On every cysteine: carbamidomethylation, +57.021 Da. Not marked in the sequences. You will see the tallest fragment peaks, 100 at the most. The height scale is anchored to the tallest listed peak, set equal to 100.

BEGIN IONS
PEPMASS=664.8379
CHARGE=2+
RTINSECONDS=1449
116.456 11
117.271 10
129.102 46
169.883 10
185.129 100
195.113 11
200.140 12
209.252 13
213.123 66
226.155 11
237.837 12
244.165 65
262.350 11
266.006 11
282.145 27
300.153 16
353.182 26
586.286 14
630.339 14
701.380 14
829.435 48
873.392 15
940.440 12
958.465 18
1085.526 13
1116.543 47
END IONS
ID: [Delta:H(2)C(2)]-VSSAEGAAKEEPK (favoured, 80%); alternatively other (outside chance, 20%)
Precursor neutral mass: 1327.661 Da
Peak assignments:
129.102 y1-H2O
185.129 a2
195.113 b2-H2O
213.123 b2
226.155 y2-H2O
244.165 y2
282.145 b3-H2O
300.153 b3
353.182 b4-H2O
630.339 y5
701.380 y6
829.435 y8
958.465 y9
1085.526 b11
1116.543 y11

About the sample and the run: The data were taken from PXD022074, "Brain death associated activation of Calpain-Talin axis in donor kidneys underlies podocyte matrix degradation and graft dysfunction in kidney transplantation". The material is from Homo sapiens. Conditions of this sample: run type: fraction series; material: kidney cortex biopsy, pooled; fraction: gel slice 21. Protease for the digest: trypsin. The measurements were made on Q Exactive HF.